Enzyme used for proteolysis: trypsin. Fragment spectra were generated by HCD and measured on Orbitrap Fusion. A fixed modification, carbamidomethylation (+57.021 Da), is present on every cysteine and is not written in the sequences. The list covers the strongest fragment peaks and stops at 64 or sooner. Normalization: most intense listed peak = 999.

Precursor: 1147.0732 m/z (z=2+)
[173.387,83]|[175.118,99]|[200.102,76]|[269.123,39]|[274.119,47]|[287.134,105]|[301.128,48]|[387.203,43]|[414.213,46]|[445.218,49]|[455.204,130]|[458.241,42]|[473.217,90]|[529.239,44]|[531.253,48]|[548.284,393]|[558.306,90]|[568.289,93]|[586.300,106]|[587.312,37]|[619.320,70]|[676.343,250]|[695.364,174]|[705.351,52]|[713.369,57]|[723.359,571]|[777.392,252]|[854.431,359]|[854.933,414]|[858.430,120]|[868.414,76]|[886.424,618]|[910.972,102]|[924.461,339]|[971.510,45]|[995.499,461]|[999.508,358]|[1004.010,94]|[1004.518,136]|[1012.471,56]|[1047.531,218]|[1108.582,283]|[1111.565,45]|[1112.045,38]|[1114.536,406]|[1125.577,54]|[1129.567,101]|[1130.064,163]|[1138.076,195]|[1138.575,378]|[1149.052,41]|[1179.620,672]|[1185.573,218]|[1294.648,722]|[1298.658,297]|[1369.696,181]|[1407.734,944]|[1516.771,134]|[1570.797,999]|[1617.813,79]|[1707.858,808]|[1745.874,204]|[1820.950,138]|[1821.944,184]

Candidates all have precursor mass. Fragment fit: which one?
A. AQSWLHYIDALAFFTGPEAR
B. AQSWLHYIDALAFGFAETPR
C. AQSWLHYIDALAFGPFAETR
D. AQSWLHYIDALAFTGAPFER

D
Matched b and y ions: 28 for A, 28 for B, 28 for C and 33 for D.

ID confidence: secure
Peak assignments: y1 175.118, y4 548.284, y5 619.320, y6 676.343, y7 777.392, y8 924.461, y9 995.499, y10 1108.582, y11 1179.620, y12 1294.648, y13 1407.734, y14 1570.797, y15 1707.858, y15++ 854.431, y16 1820.950, y16++ 910.972, y17++ 1004.010, y18++ 1047.531, y19++ 1111.565, b2 200.102, b3 287.134, b4 473.217, b5 586.300, b6 723.359, b7 886.424, b8 999.508, b9 1114.536, b10 1185.573, b11 1298.658, b12 1369.696, b13 1516.771, b14 1617.813, b16 1745.874, y4-NH3 531.253, y13-H2O++ 695.364, b3-H2O 269.123, b4-H2O 455.204, b5-H2O 568.289, b6-H2O 705.351, b7-H2O 868.414, a4 445.218, a5 558.306, a7 858.430, a8 971.510, precursor-H2O++ 1138.076, precursor-NH3++ 1138.575, internal SW 274.119, internal HY 301.128, internal SWL 387.203, internal LHY 414.213, internal HYID 529.239, y15++ 13C 854.933, y17++ 13C 1004.518, y16 13C 1821.944